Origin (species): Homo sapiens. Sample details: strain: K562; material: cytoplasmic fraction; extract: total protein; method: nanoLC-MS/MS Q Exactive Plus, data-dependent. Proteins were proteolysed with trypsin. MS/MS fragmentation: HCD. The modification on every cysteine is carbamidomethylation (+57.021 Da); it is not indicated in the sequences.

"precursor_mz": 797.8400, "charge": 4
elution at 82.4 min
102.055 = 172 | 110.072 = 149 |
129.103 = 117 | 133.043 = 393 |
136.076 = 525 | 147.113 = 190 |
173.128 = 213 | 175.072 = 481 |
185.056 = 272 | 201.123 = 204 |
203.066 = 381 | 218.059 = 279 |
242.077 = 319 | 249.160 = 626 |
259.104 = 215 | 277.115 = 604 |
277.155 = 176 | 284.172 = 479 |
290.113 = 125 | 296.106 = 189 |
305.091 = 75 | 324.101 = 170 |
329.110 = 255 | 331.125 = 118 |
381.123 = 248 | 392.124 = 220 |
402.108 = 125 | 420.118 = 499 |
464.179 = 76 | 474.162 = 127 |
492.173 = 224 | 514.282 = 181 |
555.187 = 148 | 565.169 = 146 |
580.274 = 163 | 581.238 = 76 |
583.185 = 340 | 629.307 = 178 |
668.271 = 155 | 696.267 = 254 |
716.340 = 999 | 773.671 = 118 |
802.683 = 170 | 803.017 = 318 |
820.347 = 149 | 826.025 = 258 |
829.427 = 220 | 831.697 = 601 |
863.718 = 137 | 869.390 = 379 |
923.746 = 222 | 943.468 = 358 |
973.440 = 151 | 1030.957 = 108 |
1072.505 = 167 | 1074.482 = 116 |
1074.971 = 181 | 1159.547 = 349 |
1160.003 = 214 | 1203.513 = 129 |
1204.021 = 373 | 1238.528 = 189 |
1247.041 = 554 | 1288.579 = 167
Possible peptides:
* DSGCYISSGNSDN[Deamidated]GKEDLESENLSDMVHK - almost certain
Molecular formula: C127H198N36O56S2
Monoisotopic mass: 3187.3194 Da
Precursor mass error: +3.6 ppm
Share of listed intensity explained: 84%
Species: Homo sapiens
Observed mass: 3187.331 Da
Explained peaks: 716.340 (y6); 249.160 (internal-YI-CO); 831.697 (y23+++); 1247.041 (y23++); 136.076 (immonium Y); 420.118 (b4); 175.072 (a2); 284.172 (y2); 133.043 (immonium C(cam)); 203.066 (b2); 869.390 (y24+++); 943.468 (y8); 1159.547 (y10); 583.185 (b5); 242.077 (b3-H2O); 803.017 (y22+++ isotope); 218.059 (internal-GC); 185.056 (b2-H2O); 696.267 (b6); 381.123 (internal-GCY); 923.746 (y25+++); 392.124 (a4); 829.427 (y7); 259.104 (internal-SGN); 1160.003 (y21++); 173.128 (internal-IS-CO); 201.123 (internal-IS); 147.113 (y1); 1238.528 (y23-NH3++); 296.106 (internal-CY-CO); 514.282 (y4); 629.307 (y5); 277.155 (internal-YI); 102.055 (immonium E); 802.683 (y22+++); 324.101 (internal-CY); 1072.505 (y9); 1288.579 (y11); 580.274 (y10++); 668.271 (a6); 973.440 (y17++); 110.072 (immonium H); 555.187 (a5); 565.169 (b5-H2O); 1203.513 (y22++); 402.108 (b4-H2O); 331.125 (internal-SEN); 773.671 (y21+++); 129.103 (y1-H2O); 1074.482 (y19++); 1030.957 (y18++); 305.091 (internal-SGC)